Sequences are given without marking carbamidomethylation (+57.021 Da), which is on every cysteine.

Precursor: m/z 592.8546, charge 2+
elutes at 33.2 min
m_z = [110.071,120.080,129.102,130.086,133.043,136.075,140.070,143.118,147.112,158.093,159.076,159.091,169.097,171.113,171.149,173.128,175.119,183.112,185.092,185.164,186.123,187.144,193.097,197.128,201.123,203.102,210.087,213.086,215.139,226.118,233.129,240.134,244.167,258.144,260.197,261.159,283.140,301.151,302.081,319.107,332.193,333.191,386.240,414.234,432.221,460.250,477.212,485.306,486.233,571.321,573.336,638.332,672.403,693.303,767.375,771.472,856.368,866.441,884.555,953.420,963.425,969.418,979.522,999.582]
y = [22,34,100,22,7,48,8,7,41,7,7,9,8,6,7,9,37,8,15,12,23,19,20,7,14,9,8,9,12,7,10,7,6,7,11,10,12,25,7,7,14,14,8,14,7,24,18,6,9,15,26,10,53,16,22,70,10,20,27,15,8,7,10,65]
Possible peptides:
- GKN[Deamidated]IVVLGVER - almost certain
Formula: C52H93N15O16 | Monoisotopic mass: 1183.6925 Da | Explained intensity: 35% | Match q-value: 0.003 | Observed mass: 1183.695 Da
Fragment matches: y(1)-NH3 = 158.093; b(2)-NH3 = 169.097; y(1) = 175.119; b(2) = 186.123; b(3)-H2O = 283.140; b(3) = 301.151; y(7)++ = 386.240; b(4) = 414.234; y(4) = 460.250; y(5) = 573.336; y(6) = 672.403; y(7) = 771.472; y(8) = 884.555; y(9) = 999.582

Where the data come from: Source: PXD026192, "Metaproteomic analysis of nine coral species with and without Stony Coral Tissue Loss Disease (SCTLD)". enzyme=trypsin. Mass spectrometer: Orbitrap Fusion Lumos.